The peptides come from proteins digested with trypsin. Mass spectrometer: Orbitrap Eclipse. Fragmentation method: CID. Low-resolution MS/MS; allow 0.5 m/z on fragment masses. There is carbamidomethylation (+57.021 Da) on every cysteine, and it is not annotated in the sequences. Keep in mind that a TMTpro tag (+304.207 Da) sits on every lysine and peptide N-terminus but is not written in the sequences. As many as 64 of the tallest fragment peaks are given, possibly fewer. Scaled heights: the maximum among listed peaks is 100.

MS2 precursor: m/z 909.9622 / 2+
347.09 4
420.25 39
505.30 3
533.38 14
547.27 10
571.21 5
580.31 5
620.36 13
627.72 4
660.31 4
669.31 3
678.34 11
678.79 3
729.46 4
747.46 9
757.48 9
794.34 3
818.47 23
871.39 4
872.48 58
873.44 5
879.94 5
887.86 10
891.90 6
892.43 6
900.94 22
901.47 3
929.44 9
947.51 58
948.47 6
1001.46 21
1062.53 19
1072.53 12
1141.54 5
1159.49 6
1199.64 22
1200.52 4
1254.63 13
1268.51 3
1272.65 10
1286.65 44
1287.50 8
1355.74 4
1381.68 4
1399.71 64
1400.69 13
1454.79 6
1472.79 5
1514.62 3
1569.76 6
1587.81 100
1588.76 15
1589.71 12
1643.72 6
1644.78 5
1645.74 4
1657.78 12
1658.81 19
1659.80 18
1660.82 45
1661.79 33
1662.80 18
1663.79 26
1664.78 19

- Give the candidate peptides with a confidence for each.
  DISHDEASITVDGR (prob. 99%)

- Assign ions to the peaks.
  {"347.09": "y3", "547.27": "y5", "660.31": "y6", "747.46": "y7", "818.47": "y8", "947.51": "y9", "1062.53": "y10", "1199.64": "y11", "1286.65": "y12", "1399.71": "y13", "420.25": "b1", "533.38": "b2", "620.36": "b3", "757.48": "b4", "872.48": "b5", "1001.46": "b6", "1072.53": "b7", "1159.49": "b8", "580.31": "b8++", "1272.65": "b9", "1472.79": "b11", "1587.81": "b12", "929.44": "y9-H2O", "1381.68": "y13-H2O", "1141.54": "b8-H2O", "1254.63": "b9-H2O", "1355.74": "b10-H2O", "1454.79": "b11-H2O", "1569.76": "b12-H2O", "505.30": "a2", "900.94": "precursor-H2O++", "873.44": "b5 13C", "948.47": "y9 13C", "1200.52": "y11 13C", "1287.50": "y12 13C", "1400.69": "y13 13C", "1588.76": "b12 13C"}

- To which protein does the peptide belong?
  NAD-dependent glyceraldehyde-3-phosphate dehydrogenase (KY5_7208, A0A291QL37), residues 60 to 73.

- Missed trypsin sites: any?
  Missed cleavages: none.

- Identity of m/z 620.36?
  The peak at m/z 620.36 is assigned to b3, which represents the first 3 residues (DIS), charge 1+.

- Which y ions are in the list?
  y3, y5, y6, y7, y8, y9, y10, y11, y12 and y13.